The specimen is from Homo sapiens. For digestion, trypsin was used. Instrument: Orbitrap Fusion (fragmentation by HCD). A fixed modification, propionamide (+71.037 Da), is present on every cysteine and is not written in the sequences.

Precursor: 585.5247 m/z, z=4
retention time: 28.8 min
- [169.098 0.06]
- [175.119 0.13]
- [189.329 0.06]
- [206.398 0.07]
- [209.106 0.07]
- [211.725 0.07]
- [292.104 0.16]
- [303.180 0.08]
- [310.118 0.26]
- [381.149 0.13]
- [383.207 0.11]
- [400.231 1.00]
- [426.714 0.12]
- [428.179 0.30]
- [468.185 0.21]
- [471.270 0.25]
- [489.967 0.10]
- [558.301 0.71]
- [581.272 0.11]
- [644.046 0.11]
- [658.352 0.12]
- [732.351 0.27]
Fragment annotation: 400.23 (y4) | 558.30 (y6) | 428.18 (internal PGTGD) | 732.35 (y7) | 310.12 (b3) | 471.27 (y5) | 468.19 (b5) | 292.10 (b3-18) | 175.12 (y1) | 381.15 (b4) | 581.27 (b6) | 383.21 (y4-17) | 303.18 (y3) | 169.10 (internal AP)
Potential peptides:
- GDHASLENEKPGTGDVCSAPAGR [0.90]
Modifications: only the fixed ones
Molecular formula: C94H151N31O37S
Error: +3.8 ppm
Backbone bonds with an ion: 10 of 22
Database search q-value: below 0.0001
Protein's organism: Homo sapiens
Residues whose order the peaks leave open: G1-H3, E7-V16, A21-G22